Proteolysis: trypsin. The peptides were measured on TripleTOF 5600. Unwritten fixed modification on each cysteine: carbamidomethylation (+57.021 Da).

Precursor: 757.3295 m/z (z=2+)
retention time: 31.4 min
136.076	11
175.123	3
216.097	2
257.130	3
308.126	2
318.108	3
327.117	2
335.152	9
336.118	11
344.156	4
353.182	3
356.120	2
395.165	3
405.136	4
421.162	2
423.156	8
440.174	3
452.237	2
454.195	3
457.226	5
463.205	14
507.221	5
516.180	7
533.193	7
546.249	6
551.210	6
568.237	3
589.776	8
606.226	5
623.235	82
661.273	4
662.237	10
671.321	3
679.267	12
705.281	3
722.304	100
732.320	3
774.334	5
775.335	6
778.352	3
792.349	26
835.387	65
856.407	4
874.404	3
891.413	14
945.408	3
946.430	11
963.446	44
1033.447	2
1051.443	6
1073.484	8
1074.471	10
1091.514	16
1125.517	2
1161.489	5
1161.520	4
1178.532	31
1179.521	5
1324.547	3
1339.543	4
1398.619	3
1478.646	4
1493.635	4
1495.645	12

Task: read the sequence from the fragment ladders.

Given a precursor m/z of 757.3295 and a charge of 2+, the neutral mass equals 1512.644 Da.

Here is the y series, read from the C-terminus and starting from water plus a proton (19.018):
y2 335.152: +316.134 = a gap (could be C(+57.02) + R, in either order)
y3 463.205: +128.053 = Q
y4 623.235: +160.030 = C(+57.02)
y5 722.304: +99.069 = V
y6 835.387: +113.083 = L/I
y7 963.446: +128.059 = Q
y8 1091.514: +128.068 = Q
y9 1178.532: +87.018 = S
y11 1398.619: +220.087 = a gap (could be G + Y, in either order)
From the last y ion to the whole peptide (MH+): 115.03 = D

b series (read from the N-terminus; start 1.007, a proton):
b ion 336.118: +335.111 = an open gap
b ion 423.156: +87.038 = S
b ion 551.210: +128.054 = Q
b ion 679.267: +128.057 = Q
b ion 792.349: +113.082 = L/I
b ion 891.413: +99.064 = V
b ion 1051.443: +160.030 = C(+57.02)
b ion 1179.521: +128.078 = Q
b ion 1339.543: +160.022 = C(+57.02)
Difference between MH+ less water and the last b ion: 156.10 = R

So far the sequence reads D[220.087]SQQLVCQCR, with masses in place of the unread parts. Read L as L or I.

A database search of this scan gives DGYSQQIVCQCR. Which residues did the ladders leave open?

GY weighs 220.085, for the gap of 220.087.
The peptide's calculated mass is 1512.645 Da.

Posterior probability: 0.99
Fragment matches:
| m/z | ion |
|---|---|
| 335.15 | y2 |
| 463.21 | y3 |
| 623.24 | y4 |
| 722.30 | y5 |
| 835.39 | y6 |
| 963.45 | y7 |
| 1091.51 | y8 |
| 546.25 | y8²⁺ |
| 1178.53 | y9 |
| 589.78 | y9²⁺ |
| 1398.62 | y11 |
| 336.12 | b3 |
| 423.16 | b4 |
| 551.21 | b5 |
| 679.27 | b6 |
| 792.35 | b7 |
| 891.41 | b8 |
| 1051.44 | b9 |
| 1179.52 | b10 |
| 1339.54 | b11 |
| 705.28 | y5-NH3 |
| 946.43 | y7-NH3 |
| 1074.47 | y8-NH3 |
| 1161.52 | y9-NH3 |
| 318.11 | b3-H2O |
| 405.14 | b4-H2O |
| 533.19 | b5-H2O |
| 662.24 | b6-NH3 |
| 774.33 | b7-H2O |
| 775.34 | b7-NH3 |
| 874.40 | b8-NH3 |
| 1033.45 | b9-H2O |
| 1161.49 | b10-H2O |
| 308.13 | a3 |
| 216.10 | int SQ |
| 344.16 | int SQQ |
| 507.22 | int YSQQ |
| 136.08 | imm. Y |